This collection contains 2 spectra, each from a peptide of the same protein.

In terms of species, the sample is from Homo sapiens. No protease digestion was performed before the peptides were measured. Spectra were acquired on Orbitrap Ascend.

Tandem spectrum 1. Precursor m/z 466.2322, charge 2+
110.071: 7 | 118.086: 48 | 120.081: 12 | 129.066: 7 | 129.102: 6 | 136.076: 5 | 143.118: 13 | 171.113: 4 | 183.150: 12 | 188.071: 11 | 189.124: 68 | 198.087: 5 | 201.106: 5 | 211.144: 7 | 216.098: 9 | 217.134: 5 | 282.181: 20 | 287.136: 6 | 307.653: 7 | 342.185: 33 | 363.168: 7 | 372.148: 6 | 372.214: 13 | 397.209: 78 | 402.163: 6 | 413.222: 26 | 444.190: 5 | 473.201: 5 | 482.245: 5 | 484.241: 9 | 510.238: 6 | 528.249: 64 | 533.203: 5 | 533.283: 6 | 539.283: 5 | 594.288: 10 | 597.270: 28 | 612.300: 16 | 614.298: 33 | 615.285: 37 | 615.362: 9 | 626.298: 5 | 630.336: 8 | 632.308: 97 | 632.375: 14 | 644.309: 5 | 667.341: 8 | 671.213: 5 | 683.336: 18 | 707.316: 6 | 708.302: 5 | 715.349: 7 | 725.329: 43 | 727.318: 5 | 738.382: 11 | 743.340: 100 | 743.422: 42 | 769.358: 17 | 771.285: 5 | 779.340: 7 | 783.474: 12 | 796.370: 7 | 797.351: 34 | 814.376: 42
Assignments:
118.086: y(1) +V
189.124: y(2) +A
342.185: b(3) +MPL
413.222: b(4) +A
528.249: b(5) +D
615.285: b(6) +S
743.340: b(7) +Q
814.376: b(8) +A
171.113: y(2)-H2O
510.238: b(5)-H2O
597.270: b(6)-H2O
725.329: b(7)-H2O
796.370: b(8)-H2O
797.351: b(8)-NH3
201.106: a(2)
715.349: a(7)
183.150: int. PL-CO
198.087: int. SQ-H2O
211.144: int. PL
216.098: int. SQ
282.181: int. PLA
287.136: int. SQA
397.209: int. PLAD
402.163: int. ADSQ
484.241: int. PLADS
612.300: int. PLADSQ
Peptide: MPLADSQAV
Probability correct: 0.85
Alternatives: PMLADSQAV 0.10

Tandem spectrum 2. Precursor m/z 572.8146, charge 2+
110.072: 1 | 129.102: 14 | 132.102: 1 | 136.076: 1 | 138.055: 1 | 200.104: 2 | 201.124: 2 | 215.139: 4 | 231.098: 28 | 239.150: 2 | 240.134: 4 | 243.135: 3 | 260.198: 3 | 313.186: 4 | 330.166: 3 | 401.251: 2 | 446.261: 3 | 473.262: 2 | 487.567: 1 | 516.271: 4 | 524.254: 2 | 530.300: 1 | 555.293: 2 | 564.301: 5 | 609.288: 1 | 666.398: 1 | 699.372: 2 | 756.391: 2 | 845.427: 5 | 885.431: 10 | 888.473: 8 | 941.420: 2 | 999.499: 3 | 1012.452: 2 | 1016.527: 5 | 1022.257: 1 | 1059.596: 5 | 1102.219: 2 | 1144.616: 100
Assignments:
132.102: y(1) +L
260.198: y(2) +K
446.261: y(4) +GE
888.473: y(8)
1016.527: y(9) +Q
699.372: b(6)
756.391: b(7) +G
885.431: b(8) +E
999.499: y(9)-NH3
239.150: b(2)-H2O
240.134: b(2)-NH3
564.301: prec-NH3++
1144.616: prec
Peptide: KQAEEIGEKL
Probability correct: 0.99

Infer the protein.
Plectin (PLEC, Q15149).